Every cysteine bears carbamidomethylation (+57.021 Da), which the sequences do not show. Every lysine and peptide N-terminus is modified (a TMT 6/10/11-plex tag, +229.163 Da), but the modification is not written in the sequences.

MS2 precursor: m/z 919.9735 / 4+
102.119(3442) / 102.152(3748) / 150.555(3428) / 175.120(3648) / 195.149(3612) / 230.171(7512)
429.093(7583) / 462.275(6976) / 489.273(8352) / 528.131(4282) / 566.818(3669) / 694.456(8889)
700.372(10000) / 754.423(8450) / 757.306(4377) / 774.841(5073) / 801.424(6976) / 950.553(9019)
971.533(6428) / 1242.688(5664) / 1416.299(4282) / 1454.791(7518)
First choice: GAMPPAPVPPGTPAPPGPAAMMPDGTLGLTPPTTER, low, 60%
Measured neutral mass: 3675.865 Da
Ion assignments: y6 (700.372), b8 (950.553), b6 (754.423), b3 (489.273), y14 (1454.791), int PPAPV (462.275), y7 (801.424), y9 (971.533), y12 (1242.688), y1 (175.120)

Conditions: Sample species: Rattus norvegicus. Experimental condition: strain: INS-1E; material: cell lysate; medium: Krebs-Ringer bicarbonate HEPES buffer; multiplexed conditions: high glucose 16.7 mM and low glucose 2.5 mM at 5, 30 and 60 min. Peptides were generated by digestion with trypsin. Tandem mass spectra were obtained on LTQ Orbitrap Elite.